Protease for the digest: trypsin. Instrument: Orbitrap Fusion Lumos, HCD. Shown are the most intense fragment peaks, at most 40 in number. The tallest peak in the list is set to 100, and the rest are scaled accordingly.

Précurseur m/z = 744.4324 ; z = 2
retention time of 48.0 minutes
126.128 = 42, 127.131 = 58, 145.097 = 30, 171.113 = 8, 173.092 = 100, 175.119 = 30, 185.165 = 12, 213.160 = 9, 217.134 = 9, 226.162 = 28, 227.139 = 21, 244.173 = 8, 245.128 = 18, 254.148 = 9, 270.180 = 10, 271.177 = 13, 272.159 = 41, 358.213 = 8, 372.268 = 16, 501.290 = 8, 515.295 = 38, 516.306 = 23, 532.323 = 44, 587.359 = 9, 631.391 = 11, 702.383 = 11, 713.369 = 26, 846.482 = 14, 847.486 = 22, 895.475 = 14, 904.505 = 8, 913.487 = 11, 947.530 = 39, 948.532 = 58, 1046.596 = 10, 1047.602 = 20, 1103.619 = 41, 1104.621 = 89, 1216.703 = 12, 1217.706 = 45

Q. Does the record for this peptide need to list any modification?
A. No, there is none to report.

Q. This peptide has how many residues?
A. 14 residues in total.

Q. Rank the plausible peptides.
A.
1. TAVLGVTTNVPFLR, probability 99%

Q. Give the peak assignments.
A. 145.097 a2, 171.113 AV internal, 173.092 b2, 175.119 y1, 185.165 VL-28 internal, 213.160 VL internal, 217.134 PF-28 internal, 245.128 PF internal, 254.148 b3-18, 270.180 VLG internal, 271.177 y2-17, 272.159 b3, 358.213 PFL internal, 515.295 y4-17, 532.323 y4, 631.391 y5, 846.482 y7, 947.530 y8, 1046.596 y9, 1103.619 y10, 1216.703 y11

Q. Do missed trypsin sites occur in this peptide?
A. None present.

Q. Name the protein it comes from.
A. Biotin-dependent 3-methylcrotonyl-coenzyme A carboxylase alpha1 subunit (KCV87_24745, A0AA45L3R0), residues 409 to 422.

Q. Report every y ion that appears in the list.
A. y1, y4, y5, y7, y8, y9, y10 and y11.